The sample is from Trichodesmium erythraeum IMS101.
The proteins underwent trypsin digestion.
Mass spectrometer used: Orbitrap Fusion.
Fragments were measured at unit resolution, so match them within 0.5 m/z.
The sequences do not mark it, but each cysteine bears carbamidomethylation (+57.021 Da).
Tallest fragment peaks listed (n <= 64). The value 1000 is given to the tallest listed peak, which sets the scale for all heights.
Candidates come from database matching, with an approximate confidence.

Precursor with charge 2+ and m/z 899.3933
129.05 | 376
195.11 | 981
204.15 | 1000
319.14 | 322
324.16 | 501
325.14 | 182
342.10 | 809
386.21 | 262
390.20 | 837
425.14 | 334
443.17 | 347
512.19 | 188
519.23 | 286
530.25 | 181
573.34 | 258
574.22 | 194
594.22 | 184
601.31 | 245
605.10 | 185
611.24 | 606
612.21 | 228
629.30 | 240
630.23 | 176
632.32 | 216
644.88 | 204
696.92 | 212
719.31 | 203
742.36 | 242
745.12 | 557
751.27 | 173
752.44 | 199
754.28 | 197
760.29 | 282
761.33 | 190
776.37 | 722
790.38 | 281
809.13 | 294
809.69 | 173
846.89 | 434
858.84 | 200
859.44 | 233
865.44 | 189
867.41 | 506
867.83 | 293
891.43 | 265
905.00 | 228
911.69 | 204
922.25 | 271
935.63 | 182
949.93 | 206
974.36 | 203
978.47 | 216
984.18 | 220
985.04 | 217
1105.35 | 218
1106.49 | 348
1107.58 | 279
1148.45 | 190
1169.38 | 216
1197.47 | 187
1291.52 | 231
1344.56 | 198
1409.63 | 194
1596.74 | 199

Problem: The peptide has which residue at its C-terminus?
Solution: K, that is, lysine.

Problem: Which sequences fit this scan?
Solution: HGFTSVMM[+15.9949]DGSLEADGK (95%)

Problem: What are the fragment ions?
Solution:
204.15	y2
319.14	y3
390.20	y4
519.23	y5
632.32	y6
719.31	y7
776.37	y8
891.43	y9
1169.38	y11
195.11	b2
342.10	b3
443.17	b4
530.25	b5
629.30	b6
760.29	b7
129.05	y1-H2O
324.16	b3-H2O
425.14	b4-H2O
512.19	b5-H2O
611.24	b6-H2O
742.36	b7-H2O
1148.45	b11-H2O
601.31	a6
612.21	b6-H2O 13C

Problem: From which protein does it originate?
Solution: Fructose-1,6-bisphosphate aldolase (Tery_4099, Q10XB7), residues 97 to 113.